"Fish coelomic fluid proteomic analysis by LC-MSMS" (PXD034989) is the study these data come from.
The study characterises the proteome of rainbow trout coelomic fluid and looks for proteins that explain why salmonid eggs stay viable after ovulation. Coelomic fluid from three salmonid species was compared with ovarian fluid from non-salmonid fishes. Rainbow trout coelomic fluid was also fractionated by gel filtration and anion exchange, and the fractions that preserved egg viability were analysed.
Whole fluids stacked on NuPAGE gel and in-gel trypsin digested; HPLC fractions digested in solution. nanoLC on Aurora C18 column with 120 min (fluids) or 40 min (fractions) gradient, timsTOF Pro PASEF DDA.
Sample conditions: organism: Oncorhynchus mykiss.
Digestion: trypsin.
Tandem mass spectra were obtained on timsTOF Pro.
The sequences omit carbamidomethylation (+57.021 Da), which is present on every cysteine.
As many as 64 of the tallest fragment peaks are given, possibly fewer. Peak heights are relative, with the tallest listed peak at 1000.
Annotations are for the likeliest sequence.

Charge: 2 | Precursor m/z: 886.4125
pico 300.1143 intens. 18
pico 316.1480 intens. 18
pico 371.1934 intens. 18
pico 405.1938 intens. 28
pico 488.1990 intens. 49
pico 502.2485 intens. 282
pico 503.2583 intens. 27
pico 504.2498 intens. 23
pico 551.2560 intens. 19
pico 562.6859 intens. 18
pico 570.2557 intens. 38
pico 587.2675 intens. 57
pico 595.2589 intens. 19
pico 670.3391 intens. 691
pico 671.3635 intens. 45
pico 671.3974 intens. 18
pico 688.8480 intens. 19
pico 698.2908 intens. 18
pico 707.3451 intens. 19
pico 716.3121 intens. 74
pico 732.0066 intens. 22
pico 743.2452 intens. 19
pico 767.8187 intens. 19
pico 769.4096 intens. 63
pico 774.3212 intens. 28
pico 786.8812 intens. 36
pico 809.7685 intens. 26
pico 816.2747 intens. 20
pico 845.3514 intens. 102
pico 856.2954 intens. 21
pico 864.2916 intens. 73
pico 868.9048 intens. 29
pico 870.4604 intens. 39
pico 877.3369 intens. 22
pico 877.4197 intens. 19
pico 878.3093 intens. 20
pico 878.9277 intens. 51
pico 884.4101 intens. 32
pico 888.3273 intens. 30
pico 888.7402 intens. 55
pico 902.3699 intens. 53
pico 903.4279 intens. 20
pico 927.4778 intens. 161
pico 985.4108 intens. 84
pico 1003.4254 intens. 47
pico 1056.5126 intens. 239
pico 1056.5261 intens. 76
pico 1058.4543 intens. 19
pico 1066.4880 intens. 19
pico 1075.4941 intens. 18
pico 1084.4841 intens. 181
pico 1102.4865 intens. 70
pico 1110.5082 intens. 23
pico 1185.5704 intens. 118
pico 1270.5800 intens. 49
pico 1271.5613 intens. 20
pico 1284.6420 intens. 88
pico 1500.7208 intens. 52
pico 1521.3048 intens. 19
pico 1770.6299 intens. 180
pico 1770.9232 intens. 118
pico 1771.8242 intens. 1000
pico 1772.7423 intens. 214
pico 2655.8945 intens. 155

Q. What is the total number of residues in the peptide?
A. Peptide length = 17 residues.

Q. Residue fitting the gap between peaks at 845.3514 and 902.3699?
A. Gap 57.0185: glycine (G), residue mass 57.0215.

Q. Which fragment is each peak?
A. 405.1938 y3 +EEK | 502.2485 y4 +P | 670.3391 y6 +PA | 769.4096 y7 +V | 870.4604 y8 +T | 927.4778 y9 +G | 1056.5261 y10 +E | 1185.5704 y11 +E | 1284.6420 y12 +V | 707.3451 y13++ +E | 1500.7208 y14 +S | 488.1990 b5 | 587.2675 b6 +V | 716.3121 b7 +E | 845.3514 b8 +E | 902.3699 b9 +G | 1003.4254 b10 +T | 1102.4865 b11 +V | 1270.5800 b13 +PA | 698.2908 b7-H2O | 985.4108 b10-H2O | 1084.4841 b11-H2O | 877.4197 precursor-H2O++ | 1771.8242 precursor | 316.1480 int(SEV)

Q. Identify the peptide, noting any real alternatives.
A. AEASEVEEGTVPAPEEK
Reliability: 0.99
Other candidates: none

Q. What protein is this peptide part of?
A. Matrin 3-like 1.1 (LOC110504508, A0A8C7TCP8, Oncorhynchus mykiss), residues 687 to 703; the same sequence is also encoded elsewhere (other genes: 1).

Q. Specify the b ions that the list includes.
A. b5, b6, b7, b8, b9, b10, b11 and b13.